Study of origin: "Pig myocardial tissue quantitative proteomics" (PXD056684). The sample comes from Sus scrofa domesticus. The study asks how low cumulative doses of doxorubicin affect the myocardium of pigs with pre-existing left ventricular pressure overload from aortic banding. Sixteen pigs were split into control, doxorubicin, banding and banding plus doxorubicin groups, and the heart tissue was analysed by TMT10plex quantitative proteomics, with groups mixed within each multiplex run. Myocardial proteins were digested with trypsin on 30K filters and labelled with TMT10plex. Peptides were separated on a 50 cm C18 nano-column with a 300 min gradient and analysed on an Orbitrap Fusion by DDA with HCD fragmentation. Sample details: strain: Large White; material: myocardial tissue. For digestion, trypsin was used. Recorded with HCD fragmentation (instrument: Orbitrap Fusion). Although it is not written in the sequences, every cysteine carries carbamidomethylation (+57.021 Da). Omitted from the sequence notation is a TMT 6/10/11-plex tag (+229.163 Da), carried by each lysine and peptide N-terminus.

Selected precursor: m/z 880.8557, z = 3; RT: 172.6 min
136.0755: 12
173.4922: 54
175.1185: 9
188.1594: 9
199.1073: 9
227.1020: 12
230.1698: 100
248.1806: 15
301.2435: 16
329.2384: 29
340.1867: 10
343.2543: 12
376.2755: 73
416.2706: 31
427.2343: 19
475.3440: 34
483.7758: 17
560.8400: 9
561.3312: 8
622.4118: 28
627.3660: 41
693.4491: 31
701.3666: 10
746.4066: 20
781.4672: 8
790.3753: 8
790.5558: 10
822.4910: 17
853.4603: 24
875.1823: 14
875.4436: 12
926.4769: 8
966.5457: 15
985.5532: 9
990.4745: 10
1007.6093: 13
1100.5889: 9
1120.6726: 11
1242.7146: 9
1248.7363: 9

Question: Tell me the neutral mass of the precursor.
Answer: 2639.545 Da, calculated as (m/z − 1.00728) × 3.

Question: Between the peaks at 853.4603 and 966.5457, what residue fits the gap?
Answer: The step is 113.0854; leucine or isoleucine (L/I) has residue mass 113.0841 and matches it.

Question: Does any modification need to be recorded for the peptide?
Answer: No, none.

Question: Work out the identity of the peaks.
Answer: 376.2755 (y1 +K) | 790.5558 (y3 +GK) | 1120.6726 (y6 +NSE) | 560.8400 (y6²⁺) | 1248.7363 (y7 +Q) | 781.4672 (y10²⁺ +SLL) | 1007.6093 (y14²⁺) | 329.2384 (b1 +V) | 416.2706 (b2 +S) | 627.3660 (b4 +PN) | 853.4603 (b6 +PE) | 966.5457 (b7 +L) | 301.2435 (a1) | 875.1823 (p-NH3³⁺) | 340.1867 (int. PEL) | 230.1698 (cleaved tag)

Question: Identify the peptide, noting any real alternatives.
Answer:
* VSPNPELLSLLQNSEGKK | 99%

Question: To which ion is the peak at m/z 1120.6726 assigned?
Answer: The identity of the m/z 1120.6726 peak is y6: the last 6 residues (NSEGKK), charge 1+.

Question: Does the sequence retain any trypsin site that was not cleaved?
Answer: The count is 1, after K17.